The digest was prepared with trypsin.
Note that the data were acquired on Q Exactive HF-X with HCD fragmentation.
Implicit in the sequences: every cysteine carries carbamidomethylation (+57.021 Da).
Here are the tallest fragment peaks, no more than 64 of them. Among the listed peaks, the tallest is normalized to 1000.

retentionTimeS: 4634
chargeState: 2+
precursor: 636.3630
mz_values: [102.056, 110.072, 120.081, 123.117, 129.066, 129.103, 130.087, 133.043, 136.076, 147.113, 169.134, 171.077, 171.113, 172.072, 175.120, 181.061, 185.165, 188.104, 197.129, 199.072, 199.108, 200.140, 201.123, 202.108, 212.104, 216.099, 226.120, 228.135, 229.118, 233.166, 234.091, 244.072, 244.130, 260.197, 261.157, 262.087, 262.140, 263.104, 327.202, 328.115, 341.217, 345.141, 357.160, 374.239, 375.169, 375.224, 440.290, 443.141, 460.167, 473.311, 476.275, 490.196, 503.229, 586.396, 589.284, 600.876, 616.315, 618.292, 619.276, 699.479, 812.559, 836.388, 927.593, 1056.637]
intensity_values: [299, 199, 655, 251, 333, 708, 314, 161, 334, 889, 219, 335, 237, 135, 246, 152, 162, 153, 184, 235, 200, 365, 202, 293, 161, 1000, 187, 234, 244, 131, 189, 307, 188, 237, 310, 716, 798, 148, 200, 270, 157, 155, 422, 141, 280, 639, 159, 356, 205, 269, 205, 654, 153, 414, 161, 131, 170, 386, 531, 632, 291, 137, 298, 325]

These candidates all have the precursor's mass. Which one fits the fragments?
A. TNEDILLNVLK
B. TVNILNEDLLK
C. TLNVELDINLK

(A)
Matches (b and y ions) = 11 for A, 3 for B and 3 for C.

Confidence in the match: firm, 99%
Fragment matches:
  102.056 imm E
  129.103 y(1)-H2O
  130.087 y(1)-NH3
  147.113 y(1)
  188.104 a(2)
  199.072 b(2)-NH3
  216.099 b(2)
  260.197 y(2)
  327.202 internal-LNV
  328.115 b(3)-NH3
  341.217 internal-LLN
  345.141 b(3)
  440.290 internal-LLNV
  443.141 b(4)-NH3
  460.167 b(4)
  473.311 y(4)
  586.396 y(5)
  699.479 y(6)
  812.559 y(7)
  927.593 y(8)
  1056.637 y(9)